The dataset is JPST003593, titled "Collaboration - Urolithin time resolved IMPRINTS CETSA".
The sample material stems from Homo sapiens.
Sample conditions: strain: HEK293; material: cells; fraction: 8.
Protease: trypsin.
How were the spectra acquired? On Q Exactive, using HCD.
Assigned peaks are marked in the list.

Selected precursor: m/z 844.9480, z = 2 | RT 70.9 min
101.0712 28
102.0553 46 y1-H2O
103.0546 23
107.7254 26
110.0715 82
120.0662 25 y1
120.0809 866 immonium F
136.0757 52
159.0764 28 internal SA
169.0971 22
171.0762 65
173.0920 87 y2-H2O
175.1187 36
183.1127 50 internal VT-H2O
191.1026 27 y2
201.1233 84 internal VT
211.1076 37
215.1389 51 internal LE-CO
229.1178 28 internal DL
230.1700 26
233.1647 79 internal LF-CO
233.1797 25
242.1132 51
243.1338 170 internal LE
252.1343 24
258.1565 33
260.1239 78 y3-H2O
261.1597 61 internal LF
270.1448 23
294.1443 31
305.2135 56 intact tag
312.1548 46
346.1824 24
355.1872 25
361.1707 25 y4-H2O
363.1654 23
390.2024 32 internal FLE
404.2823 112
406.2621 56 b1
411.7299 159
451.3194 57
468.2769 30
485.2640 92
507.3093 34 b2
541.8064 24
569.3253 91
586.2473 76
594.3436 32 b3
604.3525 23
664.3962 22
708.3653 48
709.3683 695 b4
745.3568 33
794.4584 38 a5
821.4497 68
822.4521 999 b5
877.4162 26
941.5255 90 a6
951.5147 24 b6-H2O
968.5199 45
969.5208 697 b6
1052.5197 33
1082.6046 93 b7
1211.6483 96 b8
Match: [+304.2071]-TTSDLFLEVTSAT
Match confidence: high
Calculated mass: 1687.8841 Da | Precursor mass error: -1.6 ppm | Cleavages seen: 10 of 12 | Protein match: Leucine-rich repeat-containing protein 47 (LRRC47, Q8N1G4) | Position in protein: 475-487 | Measured neutral mass: 1687.881 Da | Specificity: one end was not made by the enzyme | Order taken from the database: V9-S11